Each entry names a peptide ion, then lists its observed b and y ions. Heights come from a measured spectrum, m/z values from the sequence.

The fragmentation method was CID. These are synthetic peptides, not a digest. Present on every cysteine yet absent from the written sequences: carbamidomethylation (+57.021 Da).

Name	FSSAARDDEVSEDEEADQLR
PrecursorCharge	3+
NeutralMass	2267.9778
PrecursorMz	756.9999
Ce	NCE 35
     Mass INTENSITY annotation
  235.108      0.02        b2
  266.148      0.01      y4²⁺
  288.203      0.20        y2
  301.666      0.01      y5²⁺
  322.140      0.01        b3
  366.188      0.01      y6²⁺
  368.175      0.01      b7²⁺
  393.177      0.01        b4
  416.262      0.28        y3
  464.214      0.01        b5
  488.223      0.03      y8²⁺
  490.209      0.04      b9²⁺
  531.289      0.91        y4
  539.744      0.22     b10²⁺
  552.744      0.07      y9²⁺
  583.260      0.16     b11²⁺
  596.260      0.33     y10²⁺
  602.326      1.00        y5
  620.315      0.06        b6
  645.794      0.11     y11²⁺
  647.781      0.18     b12²⁺
  705.294      0.80     b13²⁺
  710.315      0.04     y12²⁺
  731.368      0.75        y6
  735.342      0.04        b7
  767.829      0.01     y13²⁺
  769.816      0.30     b14²⁺
  825.342      0.25     y14²⁺
  834.337      1.00     b15²⁺
  850.369      0.06        b8
  860.411      0.59        y7
  869.856      0.69     b16²⁺
  903.393      0.03     y15²⁺
  927.369      0.50     b17²⁺
  938.911      0.06     y16²⁺
  974.430      0.08     y17²⁺
  975.438      0.66        y8
  979.412      0.18        b9
  991.398      0.63     b18²⁺
 1047.940      0.92     b19²⁺
 1061.462      0.06     y19²⁺
 1078.480      0.61       b10
 1104.480      0.17        y9
 1165.512      0.14       b11
 1191.512      0.28       y10
 1290.581      0.01       y11
 1294.555      0.09       b12
 1409.582      0.04       b13
 1419.623      0.01       y12
 1538.624      0.01       b14
 1667.667      0.01       b15

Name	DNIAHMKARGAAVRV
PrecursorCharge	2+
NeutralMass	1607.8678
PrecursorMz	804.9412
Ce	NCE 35
     Mass INTENSITY annotation
  230.077      0.01        b2
  274.187      0.01        y2
  343.161      0.01        b3
  373.256      0.01        y3
  400.248      0.01      y8²⁺
  414.198      0.01        b4
  441.219      0.01      b8²⁺
  444.293      0.01        y4
  464.296      0.01      y9²⁺
  515.330      0.01        y5
  519.269      0.01      b9²⁺
  551.257      0.05        b5
  572.352      0.07        y6
  583.298      0.03     b11²⁺
  598.346      0.03     y11²⁺
  618.817      0.02     b12²⁺
  633.864      0.02     y12²⁺
  668.351      0.04     b13²⁺
  682.298      0.07        b6
  690.406      0.06     y13²⁺
  728.453      0.03        y7
  747.428      1.00     y14²⁺
  799.490      0.01        y8
  810.393      0.02        b7
  881.430      0.01        b8
  927.585      0.01        y9
 1037.531      0.04        b9
 1058.625      0.01       y10
 1094.552      0.01       b10
 1165.589      0.01       b11
 1195.684      0.01       y11
 1236.627      0.01       b12
 1266.721      0.01       y12
 1335.695      0.02       b13

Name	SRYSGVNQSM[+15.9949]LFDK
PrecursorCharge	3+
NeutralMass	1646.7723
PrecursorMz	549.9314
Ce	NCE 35
     Mass INTENSITY annotation
  204.106      0.01      b3²⁺
  205.108      0.01      y3²⁺
  244.140      0.04        b2
  247.622      0.02      b4²⁺
  261.650      0.02      y4²⁺
  262.140      0.24        y2
  276.132      0.02      b5²⁺
  325.666      0.09      b6²⁺
  335.167      0.01      y5²⁺
  378.683      0.07      y6²⁺
  382.688      0.20      b7²⁺
  407.204      0.03        b3
  409.208      0.23        y3
  442.713      0.14      y7²⁺
  446.717      0.64      b8²⁺
  490.233      0.42      b9²⁺
  494.236      0.05        b4
  499.734      1.00      y8²⁺
  522.292      0.28        y4
  551.257      0.01        b5
  563.751      0.12     b10²⁺
  577.779      0.02     y10²⁺
  620.293      0.20     b11²⁺
  621.295      0.02     y11²⁺
  650.326      0.75        b6
  669.328      0.34        y5
  693.827      0.57     b12²⁺
  702.827      0.04     y12²⁺
  751.341      0.64     b13²⁺
  756.360      0.63        y6
  764.369      0.14        b7
  884.418      0.18        y7
  892.427      0.03        b8
  979.459      0.01        b9
  998.461      0.07        y8
 1126.495      0.01       b10

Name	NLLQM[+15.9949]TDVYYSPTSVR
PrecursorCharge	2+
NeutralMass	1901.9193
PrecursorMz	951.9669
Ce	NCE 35
     Mass INTENSITY annotation
  274.187      0.01        y2
  341.218      0.06        b3
  361.219      0.03        y3
  462.267      0.01        y4
  469.277      0.02        b4
  486.743      0.01      y8²⁺
  536.277      0.01      y9²⁺
  559.320      0.60        y5
  593.791      0.01     y10²⁺
  616.312      0.07        b5
  644.314      0.01     y11²⁺
  646.352      1.00        y6
  717.360      0.05        b6
  781.861      0.20     y13²⁺
  809.415      0.56        y7
  832.387      0.09        b7
  838.403      0.26     y14²⁺
  894.945      0.04     y15²⁺
  931.455      0.24        b8
  972.479      0.78        y8
 1071.547      0.15        y9
 1094.519      0.20        b9
 1186.574      0.18       y10
 1257.582      0.30       b10
 1287.622      0.20       y11
 1344.614      0.21       b11
 1434.657      0.18       y12
 1441.667      0.01       b12
 1542.714      0.02       b13
 1562.716      0.12       y13
 1629.746      0.01       b14
 1675.800      0.02       y14
 1728.815      0.03       b15